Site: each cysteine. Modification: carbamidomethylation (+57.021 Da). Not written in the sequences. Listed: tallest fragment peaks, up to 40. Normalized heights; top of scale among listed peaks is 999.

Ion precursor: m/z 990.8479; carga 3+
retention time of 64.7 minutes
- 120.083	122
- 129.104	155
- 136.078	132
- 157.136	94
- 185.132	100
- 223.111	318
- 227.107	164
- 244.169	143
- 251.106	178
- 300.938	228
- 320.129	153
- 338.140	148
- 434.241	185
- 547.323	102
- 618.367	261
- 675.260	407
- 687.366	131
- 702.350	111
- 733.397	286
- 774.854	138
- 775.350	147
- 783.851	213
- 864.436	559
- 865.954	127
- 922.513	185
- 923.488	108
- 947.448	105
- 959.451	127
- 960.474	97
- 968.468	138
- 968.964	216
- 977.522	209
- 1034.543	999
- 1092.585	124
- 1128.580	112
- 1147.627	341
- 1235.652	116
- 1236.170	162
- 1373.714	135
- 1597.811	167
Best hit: SYSYSQALNILKDNPEIGIMDAITASR
Probability correct: 0.99
Modifications: none
Theoretical neutral mass: 2969.4804 Da
Mass error: +13.9 ppm
Backbone bonds with an ion: 15 of 26
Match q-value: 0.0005
Source protein: DUF975 family protein (RAK27_06540, A0AAW9K4Y8)
Residues: 151-177
Taxon: Carnobacterium maltaromaticum
Stretches of unproven order: S1-Y2, S5-A7, L8-I10, K12-N14, P15-E16, T24-R27
What each peak is:
- 120.083	122 = unknown
- 129.104	155 = unknown
- 136.078	132 = immonium Y
- 157.136	94 = int. AL-CO
- 185.132	100 = int. AL
- 223.111	318 = a2+
- 227.107	164 = int. PE
- 244.169	143 = unknown
- 251.106	178 = b2+
- 300.938	228 = unknown
- 320.129	153 = b3-H2O+
- 338.140	148 = b3+
- 434.241	185 = y4+
- 547.323	102 = y5+
- 618.367	261 = y6+
- 675.260	407 = unknown
- 687.366	131 = y13++
- 702.350	111 = unknown
- 733.397	286 = y7+
- 774.854	138 = unknown
- 775.350	147 = unknown
- 783.851	213 = unknown
- 864.436	559 = y8+
- 865.954	127 = y16++
- 922.513	185 = y17++
- 923.488	108 = unknown
- 947.448	105 = unknown
- 959.451	127 = unknown
- 960.474	97 = b17-NH3++
- 968.468	138 = unknown
- 968.964	216 = unknown
- 977.522	209 = y9+
- 1034.543	999 = y10+
- 1092.585	124 = y20++
- 1128.580	112 = unknown
- 1147.627	341 = y11+
- 1235.652	116 = y23++
- 1236.170	162 = unknown
- 1373.714	135 = y13+
- 1597.811	167 = b14+

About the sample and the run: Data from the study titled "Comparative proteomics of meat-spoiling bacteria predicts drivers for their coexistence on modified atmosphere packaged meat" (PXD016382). Recorded for this sample: material: bacterial cells; medium: meat simulation medium; time: exponential growth phase. Peptides were produced with trypsin as the protease. Fragmentation was carried out by HCD, with Q Exactive HF-X as the instrument.